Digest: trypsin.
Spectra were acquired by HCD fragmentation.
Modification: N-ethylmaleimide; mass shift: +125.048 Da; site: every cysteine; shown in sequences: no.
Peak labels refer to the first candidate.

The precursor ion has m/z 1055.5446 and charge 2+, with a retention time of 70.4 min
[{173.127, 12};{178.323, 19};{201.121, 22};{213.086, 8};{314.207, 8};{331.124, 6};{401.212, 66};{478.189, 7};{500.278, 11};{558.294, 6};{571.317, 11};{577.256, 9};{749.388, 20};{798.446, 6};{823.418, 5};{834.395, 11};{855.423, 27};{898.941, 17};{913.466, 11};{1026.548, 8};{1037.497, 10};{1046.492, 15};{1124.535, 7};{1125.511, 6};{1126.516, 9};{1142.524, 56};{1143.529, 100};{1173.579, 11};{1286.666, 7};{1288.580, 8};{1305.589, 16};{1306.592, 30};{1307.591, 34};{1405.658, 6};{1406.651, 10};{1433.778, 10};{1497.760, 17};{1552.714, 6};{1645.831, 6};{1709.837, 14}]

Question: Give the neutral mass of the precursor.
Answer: 2109.075 Da = 2 × (m/z − 1.00728).

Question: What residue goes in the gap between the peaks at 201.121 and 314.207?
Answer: The difference is 113.086, which corresponds to leucine or isoleucine (L/I), residue mass 113.084.

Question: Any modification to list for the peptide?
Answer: Yes, the following: oxidation on M10.

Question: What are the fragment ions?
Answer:
- a2, 173.127
- b2, 201.121
- b3, 314.207
- y3, 401.212
- y4, 500.278
- y5, 571.317
- y13 2+, 749.388
- y7, 798.446
- y15 2+, 855.423
- y16 2+, 898.941
- y8, 913.466
- y9, 1026.548
- y10, 1173.579
- y11, 1286.666
- y13, 1497.760
- y15-CH4SO, 1645.831
- y15, 1709.837

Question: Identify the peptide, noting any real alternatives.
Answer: TVISPDPNLM[Oxidation]IDQVAVPER
Confidence: 99%